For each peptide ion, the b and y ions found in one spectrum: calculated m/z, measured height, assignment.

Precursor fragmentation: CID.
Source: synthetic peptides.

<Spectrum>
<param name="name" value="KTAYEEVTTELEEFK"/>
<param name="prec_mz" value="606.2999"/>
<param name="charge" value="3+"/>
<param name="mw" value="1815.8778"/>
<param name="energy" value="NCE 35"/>
<mz_values>212.116 230.150 232.629 294.181 297.150 301.187 333.179 361.671 397.700 411.206 423.224 448.224 461.729 464.250 498.748 512.253 548.282 552.266 576.775 593.293 612.803 633.317 665.350 677.325 697.838 722.336 762.359 794.375 794.393 821.404 835.893 844.899 895.441 922.452 996.488 1023.499 1095.557 1152.542 1224.599 1265.626 1353.642 1523.711</mz_values>
<intensity_values>1 2 1 23 1 2 4 3 13 18 36 32 48 9 65 19 9 92 85 14 1 72 100 2 58 37 41 74 74 56 65 2 55 28 35 6 1 9 1 1 1 1</intensity_values>
<label>"y(3) 2+" "b(2)" "b(4) 2+" "y(2)" "b(5) 2+" "b(3)" "y(5) 2+" "b(6) 2+" "y(6) 2+" "b(7) 2+" "y(3)" "y(7) 2+" "b(8) 2+" "b(4)" "y(8) 2+" "b(9) 2+" "y(9) 2+" "y(4)" "b(10) 2+" "b(5)" "y(10) 2+" "b(11) 2+" "y(5)" "y(11) 2+" "b(12) 2+" "b(6)" "b(13) 2+" "y(13) 2+" "y(6)" "b(7)" "b(14) 2+" "y(14) 2+" "y(7)" "b(8)" "y(8)" "b(9)" "y(9)" "b(10)" "y(10)" "b(11)" "y(11)" "b(13)"</label>
</Spectrum>

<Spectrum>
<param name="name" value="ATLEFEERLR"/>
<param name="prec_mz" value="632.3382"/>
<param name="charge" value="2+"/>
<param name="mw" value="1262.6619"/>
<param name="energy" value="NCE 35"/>
<mz_values>286.176 288.203 351.698 415.219 425.233 444.304 488.740 489.754 545.282 546.296 562.287 573.347 596.820 691.330 702.389 820.372 849.458 976.473 978.500 1089.557 1091.584 1192.632</mz_values>
<intensity_values>4 28 2 12 100 55 6 15 5 40 8 51 22 8 12 10 22 33 9 42 5 1</intensity_values>
<label>"b(3)" "y(2)" "y(5) 2+" "b(4)" "y(6) 2+" "y(3)" "b(8) 2+" "y(7) 2+" "b(9) 2+" "y(8) 2+" "b(5)" "y(4)" "y(9) 2+" "b(6)" "y(5)" "b(7)" "y(6)" "b(8)" "y(7)" "b(9)" "y(8)" "y(9)"</label>
</Spectrum>

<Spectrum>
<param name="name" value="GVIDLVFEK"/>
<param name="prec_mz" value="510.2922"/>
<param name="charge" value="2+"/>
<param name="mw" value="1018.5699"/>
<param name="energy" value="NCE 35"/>
<mz_values>147.113 157.097 270.181 276.155 318.192 375.705 385.208 423.224 432.247 498.292 522.292 597.361 635.376 744.429 750.403 863.487 873.472 962.556</mz_values>
<intensity_values>1 11 17 5 1 1 11 44 100 24 32 29 18 6 67 87 9 1</intensity_values>
<label>"y(1)" "b(2)" "b(3)" "y(2)" "y(5) 2+" "y(6) 2+" "b(4)" "y(3)" "y(7) 2+" "b(5)" "y(4)" "b(6)" "y(5)" "b(7)" "y(6)" "y(7)" "b(8)" "y(8)"</label>
</Spectrum>

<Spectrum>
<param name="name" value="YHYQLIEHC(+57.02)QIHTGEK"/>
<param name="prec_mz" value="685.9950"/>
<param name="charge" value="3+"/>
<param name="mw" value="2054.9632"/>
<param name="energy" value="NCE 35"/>
<mz_values>217.616 276.155 286.145 296.629 301.130 333.177 353.171 434.225 464.193 474.235 486.732 555.261 571.283 592.251 619.783 676.325 705.336 732.867 743.351 796.896 811.880 812.426 818.420 862.404 878.428 890.915 946.957 947.462 955.436 972.457 1084.521 1109.516 1238.558 1244.552 1351.642 1464.726 1485.694</mz_values>
<intensity_values>1 1 1 1 20 1 1 3 6 1 3 8 4 2 3 9 2 5 3 8 5 1 2 2 100 1 2 4 8 4 1 2 1 1 1 1 1</intensity_values>
<label>"y(4) 2+" "y(2)" "y(5) 2+" "b(4) 2+" "b(2)" "y(3)" "b(5) 2+" "y(4)" "b(3)" "b(7) 2+" "y(8) 2+" "y(9) 2+" "y(5)" "b(4)" "y(10) 2+" "y(11) 2+" "b(5)" "y(12) 2+" "b(11) 2+" "y(13) 2+" "b(12) 2+" "y(7)" "b(6)" "b(13) 2+" "y(14) 2+" "b(14) 2+" "y(15) 2+" "b(7)" "b(15) 2+" "y(8)" "b(8)" "y(9)" "y(10)" "b(9)" "y(11)" "y(12)" "b(11)"</label>
</Spectrum>